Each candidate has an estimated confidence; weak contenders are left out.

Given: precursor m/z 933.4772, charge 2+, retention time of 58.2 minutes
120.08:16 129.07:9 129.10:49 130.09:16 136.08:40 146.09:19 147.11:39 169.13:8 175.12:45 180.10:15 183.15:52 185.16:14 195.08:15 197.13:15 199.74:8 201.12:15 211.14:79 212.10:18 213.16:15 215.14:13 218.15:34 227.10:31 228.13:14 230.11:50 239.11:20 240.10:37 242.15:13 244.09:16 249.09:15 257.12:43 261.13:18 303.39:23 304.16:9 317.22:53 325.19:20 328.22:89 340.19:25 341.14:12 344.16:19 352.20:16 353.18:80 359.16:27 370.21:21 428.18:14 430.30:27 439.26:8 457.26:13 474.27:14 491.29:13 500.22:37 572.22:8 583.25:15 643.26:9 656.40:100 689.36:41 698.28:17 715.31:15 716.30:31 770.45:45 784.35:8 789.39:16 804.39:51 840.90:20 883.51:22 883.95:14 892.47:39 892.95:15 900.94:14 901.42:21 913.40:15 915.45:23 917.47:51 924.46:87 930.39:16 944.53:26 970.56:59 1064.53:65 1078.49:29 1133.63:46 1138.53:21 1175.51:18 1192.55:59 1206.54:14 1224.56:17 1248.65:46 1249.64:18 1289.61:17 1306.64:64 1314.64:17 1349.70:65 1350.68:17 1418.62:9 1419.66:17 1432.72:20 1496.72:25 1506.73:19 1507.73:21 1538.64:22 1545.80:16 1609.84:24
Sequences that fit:
1) QQLM[+15.9949]TDYSLNPEIVAK, fairly high, 90%
Modified residues: oxidation on M4
Intensity explained: 43%
Bond coverage: 13 of 15
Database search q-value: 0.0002
Observed mass: 1864.940 Da
What each peak is:
656.40,y6
924.46,parent-H2O^2
353.18,b3-NH3
1349.70,y12
970.56,y9
317.22,y3
129.10,y1-H2O
1133.63,y10
1248.65,y11
770.45,y7
257.12,b2
136.08,immonium Y
147.11,y1
500.22,b4-NH3
240.10,b2-NH3
218.15,y2
716.30,b6-NH3
1078.49,b9-H2O
430.30,y4
340.19,internal PEI
1496.72,y13
1609.84,y14
883.51,y8
370.21,b3
239.11,b2-H2O
325.19,internal LNP
130.09,y1-NH3
352.20,b3-H2O
715.31,b6-H2O
201.12,y2-NH3
341.14,internal NPE
1418.62,b12-H2O
439.26,internal PEIV

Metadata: The proteins were cleaved with trypsin. For these spectra the fragmentation method was HCD.